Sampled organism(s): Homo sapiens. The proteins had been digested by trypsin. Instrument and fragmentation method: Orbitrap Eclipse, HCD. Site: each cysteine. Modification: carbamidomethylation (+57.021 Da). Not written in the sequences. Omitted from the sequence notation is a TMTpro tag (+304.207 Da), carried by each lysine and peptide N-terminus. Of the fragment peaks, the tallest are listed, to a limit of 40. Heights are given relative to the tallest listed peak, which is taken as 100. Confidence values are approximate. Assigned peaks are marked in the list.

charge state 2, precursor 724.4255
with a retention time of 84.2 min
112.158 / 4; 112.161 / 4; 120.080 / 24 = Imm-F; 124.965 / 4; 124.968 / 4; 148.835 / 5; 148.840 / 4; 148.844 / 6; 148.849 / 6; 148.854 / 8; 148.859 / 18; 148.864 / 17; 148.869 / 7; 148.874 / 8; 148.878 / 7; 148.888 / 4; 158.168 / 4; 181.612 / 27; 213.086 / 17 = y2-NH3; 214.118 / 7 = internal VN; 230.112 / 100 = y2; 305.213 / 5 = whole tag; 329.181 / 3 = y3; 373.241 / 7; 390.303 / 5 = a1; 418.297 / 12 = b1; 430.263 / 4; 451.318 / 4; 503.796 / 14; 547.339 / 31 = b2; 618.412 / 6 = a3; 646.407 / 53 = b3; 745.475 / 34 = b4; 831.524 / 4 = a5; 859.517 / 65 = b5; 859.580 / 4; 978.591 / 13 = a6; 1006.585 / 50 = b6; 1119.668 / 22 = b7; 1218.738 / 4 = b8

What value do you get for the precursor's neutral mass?
(m/z − 1.00728) × 2 = 1446.836 Da.

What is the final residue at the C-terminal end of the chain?
Asparagine (N)

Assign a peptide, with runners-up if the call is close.
IEVVNFLVPN
Probability correct: 99%